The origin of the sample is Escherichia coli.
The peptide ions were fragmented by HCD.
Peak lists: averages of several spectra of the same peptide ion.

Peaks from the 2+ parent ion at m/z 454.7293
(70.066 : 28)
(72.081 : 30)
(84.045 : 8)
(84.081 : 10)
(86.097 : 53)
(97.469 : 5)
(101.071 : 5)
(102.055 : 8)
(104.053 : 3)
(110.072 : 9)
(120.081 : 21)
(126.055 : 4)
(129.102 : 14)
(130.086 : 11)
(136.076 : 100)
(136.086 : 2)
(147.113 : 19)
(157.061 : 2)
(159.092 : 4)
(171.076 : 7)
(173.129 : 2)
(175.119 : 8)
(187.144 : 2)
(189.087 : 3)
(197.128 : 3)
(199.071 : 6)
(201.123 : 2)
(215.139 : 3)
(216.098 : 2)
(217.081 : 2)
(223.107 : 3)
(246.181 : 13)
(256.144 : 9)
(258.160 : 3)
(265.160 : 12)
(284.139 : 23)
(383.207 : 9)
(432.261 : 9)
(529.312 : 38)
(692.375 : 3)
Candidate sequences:
#1 ESYPWVK - 99%
PTMs: none
Calculated monoisotopic mass: 907.4440 Da
Explained intensity: 72%
Bonds covered: 5 of 6
Species: Escherichia coli
Residues whose order the peaks leave open: E1-S2
Annotation: y1 (147.113) | y2 (246.181) | y3 (432.261) | y4 (529.312) | y4^2+ (265.160) | y5 (692.375) | b2 (217.081) | y1-18 (129.102) | y1-17 (130.086) | b2-18 (199.071) | a1 (102.055) | a2 (189.087) | internal-PW-28 (256.144) | internal-PW (284.139) | internal-PWV (383.207) | imm P (70.066) | imm V (72.081) | imm E-18 (84.045) | imm K-17 (84.081) | imm Y (136.076) | imm W (159.092)